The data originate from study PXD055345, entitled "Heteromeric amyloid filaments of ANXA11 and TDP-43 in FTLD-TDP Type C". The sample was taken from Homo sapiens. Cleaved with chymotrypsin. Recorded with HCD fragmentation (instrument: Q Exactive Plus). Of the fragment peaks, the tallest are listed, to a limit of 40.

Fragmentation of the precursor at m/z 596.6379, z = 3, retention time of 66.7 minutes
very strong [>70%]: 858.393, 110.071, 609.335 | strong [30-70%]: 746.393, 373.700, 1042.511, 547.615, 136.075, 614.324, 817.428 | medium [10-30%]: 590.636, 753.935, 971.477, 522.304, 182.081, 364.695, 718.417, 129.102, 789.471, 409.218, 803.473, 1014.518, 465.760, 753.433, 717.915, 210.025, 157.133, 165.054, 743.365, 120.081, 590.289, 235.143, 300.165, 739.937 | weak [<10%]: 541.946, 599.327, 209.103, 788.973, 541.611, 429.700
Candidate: RAIGTDEDLAHSSIRF [0.90]
Precursor mass error: -2.4 ppm | From protein: Cysteine desulfurase (NFS1, Q9Y697) | Position in protein: 393-408 | Protein's organism: Homo sapiens | Measured neutral mass: 1786.892 Da | Residues the ladder does not order: R1-D6, S13-F16
Fragment ions: imm H 110.071, imm F 120.081, int. AH 209.103, y6-H2O^2 364.695, y6^2 373.700, y7^2 409.218, b8^2 429.700, y8^2 465.760, y4 522.304, b11^2 590.289, precursor-H2O^3 590.636, y5 609.335, b6 614.324, b7 743.365, y6 746.393, y7 817.428, b8 858.393, b9 971.477, a10 1014.518, b10 1042.511